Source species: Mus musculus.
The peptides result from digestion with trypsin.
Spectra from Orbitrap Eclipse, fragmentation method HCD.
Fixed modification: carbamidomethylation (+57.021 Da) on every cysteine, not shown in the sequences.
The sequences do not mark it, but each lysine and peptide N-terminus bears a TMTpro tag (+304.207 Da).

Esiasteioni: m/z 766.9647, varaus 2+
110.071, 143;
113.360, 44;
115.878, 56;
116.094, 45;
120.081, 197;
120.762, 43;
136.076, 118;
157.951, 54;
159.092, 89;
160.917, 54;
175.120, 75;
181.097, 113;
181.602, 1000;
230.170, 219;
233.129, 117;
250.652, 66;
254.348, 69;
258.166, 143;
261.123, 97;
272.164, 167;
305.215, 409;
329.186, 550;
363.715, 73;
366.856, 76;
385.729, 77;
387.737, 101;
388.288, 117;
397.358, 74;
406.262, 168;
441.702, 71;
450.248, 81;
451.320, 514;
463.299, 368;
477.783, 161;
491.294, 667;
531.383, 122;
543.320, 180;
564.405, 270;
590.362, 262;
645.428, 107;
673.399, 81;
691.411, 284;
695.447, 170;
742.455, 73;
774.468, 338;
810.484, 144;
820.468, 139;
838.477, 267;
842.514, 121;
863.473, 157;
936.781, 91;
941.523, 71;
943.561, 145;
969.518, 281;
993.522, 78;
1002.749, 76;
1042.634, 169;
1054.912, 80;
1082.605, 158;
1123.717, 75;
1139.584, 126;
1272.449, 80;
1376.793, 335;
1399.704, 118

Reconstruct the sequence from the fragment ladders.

The uncharged mass of the precursor at m/z 766.9647 (2+) is 1531.915 Da.

For the y series, read from the C-terminus and start from water plus a proton (19.018):
y1 451.320: +432.302 = K(+304.21)
y2 564.405: +113.085 = L/I
y3 695.447: +131.042 = M
y4 842.514: +147.067 = F
y5 943.561: +101.047 = T
y6 1042.634: +99.073 = V
Interval from the last y ion to the full peptide (MH+): 490.29 = W with the terminal +304.21

b-ion ladder, read starting at the N-terminus, from a single proton (1.007):
b1 491.294: +490.287 = W with the terminal +304.21
b2 590.362: +99.068 = V
b3 691.411: +101.049 = T
b4 838.477: +147.066 = F
b5 969.518: +131.041 = M
b6 1082.605: +113.087 = L/I
Step from the final b ion to the whole peptide (MH+ - H2O): 432.31 = K(+304.21)

The peptide WVTFMLK is the match, with a theoretical mass of 1531.908 Da. Caveat: nothing in these steps tells L from I.

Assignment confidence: 0.99
Annotation: 491.294 -> b1; 451.320 -> y1; 305.215 -> tag ion; 463.299 -> a1; 691.411 -> b3; 969.518 -> b5; 564.405 -> y2; 838.477 -> b4; 590.362 -> b2; 120.081 -> immonium F; 695.447 -> y3; 1042.634 -> y6; 1082.605 -> b6; 943.561 -> y5; 810.484 -> a4; 820.468 -> b4-H2O; 842.514 -> y4; 159.092 -> immonium W; 673.399 -> b3-H2O; 941.523 -> a5